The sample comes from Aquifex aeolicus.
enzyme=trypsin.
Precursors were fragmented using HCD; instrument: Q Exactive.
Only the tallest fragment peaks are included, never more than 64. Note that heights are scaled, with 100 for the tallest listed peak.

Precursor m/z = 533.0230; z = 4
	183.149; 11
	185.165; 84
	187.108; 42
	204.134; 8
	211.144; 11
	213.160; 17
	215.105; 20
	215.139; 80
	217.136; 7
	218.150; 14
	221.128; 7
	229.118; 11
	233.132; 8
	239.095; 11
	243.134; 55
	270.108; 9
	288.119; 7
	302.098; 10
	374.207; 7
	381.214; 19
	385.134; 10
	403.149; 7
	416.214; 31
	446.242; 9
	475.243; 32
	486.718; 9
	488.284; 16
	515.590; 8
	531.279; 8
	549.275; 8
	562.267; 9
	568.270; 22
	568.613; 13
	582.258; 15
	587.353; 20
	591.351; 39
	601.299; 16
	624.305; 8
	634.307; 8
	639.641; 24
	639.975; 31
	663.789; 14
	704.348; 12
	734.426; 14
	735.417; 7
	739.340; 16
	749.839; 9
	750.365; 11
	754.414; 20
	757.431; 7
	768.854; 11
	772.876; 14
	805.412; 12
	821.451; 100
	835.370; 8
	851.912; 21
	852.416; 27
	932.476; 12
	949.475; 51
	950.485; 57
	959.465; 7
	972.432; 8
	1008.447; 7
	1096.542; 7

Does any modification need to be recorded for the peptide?
No modification to report.

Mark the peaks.
y2	218.150
y3	381.214
y5	591.351
y6	754.414
y7^2	446.242
y12^2	704.348
y13^2	772.876
y13^3	515.590
y14^3	549.275
y15^2	851.912
y16^3	601.299
y17^3	639.641
b2	213.160
y9-18^2	531.279
a2	185.165
int YPI	374.207
y17^3 13C	639.975
y15^2 13C	852.416

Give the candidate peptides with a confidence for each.
VIDVGTHAQESTHYPIYAK (very high, 99%)

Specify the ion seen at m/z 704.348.
Peak at m/z 704.348, assigned y12^2: the last 12 residues (AQESTHYPIYAK), charge 2+.